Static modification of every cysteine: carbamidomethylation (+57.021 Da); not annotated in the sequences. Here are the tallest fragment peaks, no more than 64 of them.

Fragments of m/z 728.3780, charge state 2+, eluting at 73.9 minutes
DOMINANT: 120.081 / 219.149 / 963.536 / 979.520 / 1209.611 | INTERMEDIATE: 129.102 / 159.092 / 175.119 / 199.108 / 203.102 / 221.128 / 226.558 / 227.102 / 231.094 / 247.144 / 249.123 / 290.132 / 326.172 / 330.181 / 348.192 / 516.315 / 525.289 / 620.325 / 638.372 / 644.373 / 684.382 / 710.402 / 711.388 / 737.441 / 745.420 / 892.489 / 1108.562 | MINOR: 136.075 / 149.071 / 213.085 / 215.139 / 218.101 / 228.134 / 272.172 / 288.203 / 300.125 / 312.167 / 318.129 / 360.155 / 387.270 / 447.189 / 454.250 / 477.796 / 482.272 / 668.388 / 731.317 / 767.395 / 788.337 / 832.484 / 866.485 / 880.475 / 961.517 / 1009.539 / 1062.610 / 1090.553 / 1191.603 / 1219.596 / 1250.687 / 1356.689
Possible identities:
  VFTESFTQEVLR	99%
Modified residues: none | Error: +0.6 ppm | Backbone bonds with an ion: 11 of 11 | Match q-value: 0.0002 | Protein match: Chemotaxis protein CheA (Ferpe_0477, H9UAS3) | Location: 162-173
Assignments: 120.08 immonium F | 175.12 y1 | 219.15 a2 | 221.13 FT-CO internal | 247.14 b2 | 249.12 FT internal | 288.20 y2 | 318.13 TES internal | 330.18 b3-H2O | 348.19 b3 | 387.27 y3 | 516.32 y4 | 644.37 y5 | 745.42 y6 | 892.49 y7 | 961.52 y8-H2O | 979.52 y8 | 1090.55 y9-H2O | 1108.56 y9 | 1191.60 y10-H2O | 1209.61 y10 | 1356.69 y11

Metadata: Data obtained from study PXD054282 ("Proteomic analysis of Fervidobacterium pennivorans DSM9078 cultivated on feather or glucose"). Sample: Fervidobacterium pennivorans DSM 9078. Recorded for this sample: strain: DSM 9078; genome: CP003260. Proteins were cut into peptides with trypsin. The measurements were made on Orbitrap Exploris 480.